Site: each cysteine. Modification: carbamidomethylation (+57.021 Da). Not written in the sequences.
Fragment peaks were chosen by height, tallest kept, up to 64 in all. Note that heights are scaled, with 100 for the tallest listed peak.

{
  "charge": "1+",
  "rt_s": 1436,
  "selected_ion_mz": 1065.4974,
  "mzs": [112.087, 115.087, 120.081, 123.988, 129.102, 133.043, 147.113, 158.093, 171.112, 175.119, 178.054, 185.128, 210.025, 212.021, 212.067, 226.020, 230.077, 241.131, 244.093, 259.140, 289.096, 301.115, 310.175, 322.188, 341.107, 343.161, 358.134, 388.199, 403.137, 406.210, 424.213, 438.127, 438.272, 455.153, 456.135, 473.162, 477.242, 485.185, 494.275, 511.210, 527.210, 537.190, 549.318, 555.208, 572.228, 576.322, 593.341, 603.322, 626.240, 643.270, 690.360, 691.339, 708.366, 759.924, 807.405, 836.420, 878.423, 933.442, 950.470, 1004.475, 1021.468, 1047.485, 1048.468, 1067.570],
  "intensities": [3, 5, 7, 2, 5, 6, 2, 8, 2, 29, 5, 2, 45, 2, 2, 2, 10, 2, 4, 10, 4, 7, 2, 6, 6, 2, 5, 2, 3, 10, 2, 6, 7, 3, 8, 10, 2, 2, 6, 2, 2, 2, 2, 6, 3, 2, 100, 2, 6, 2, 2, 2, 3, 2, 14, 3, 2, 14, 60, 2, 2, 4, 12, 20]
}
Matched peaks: y1 at 175.119; y4 at 494.275; y5 at 593.341; y6 at 708.366; y8 at 836.420; y9 at 950.470; b2 at 230.077; b3 at 301.115; b4 at 358.134; b5 at 473.162; b6 at 572.228; b7 at 643.270; y5-NH3 at 576.322; y6-H2O at 690.360; y6-NH3 at 691.339; y9-NH3 at 933.442; b5-H2O at 455.153; b5-NH3 at 456.135; b6-NH3 at 555.208; b7-NH3 at 626.240; prec-H2O at 1047.485; prec-NH3 at 1048.468; internal VA at 171.112; internal AGD at 244.093; internal AGDV at 343.161; imm. R-NH3 at 112.087; imm. F at 120.081
Best match: DNAGDVAFTR
Est. probability: 0.99
PTMs: none
Chemical formula: C44H68N14O17
Share of listed intensity explained: 61%
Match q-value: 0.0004
Protein: Lactotransferrin (Ltf, P08071)
Residues: 219-228
Species: Mus musculus
Measured neutral mass: 1064.490 Da
Order not shown by the fragments: F8-T9

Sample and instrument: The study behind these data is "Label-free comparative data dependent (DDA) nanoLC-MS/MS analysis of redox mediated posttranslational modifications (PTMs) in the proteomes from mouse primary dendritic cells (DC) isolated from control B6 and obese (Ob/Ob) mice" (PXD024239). The biological source of the sample is Mus musculus. Digestion: trypsin. Instrument | Q Exactive HF.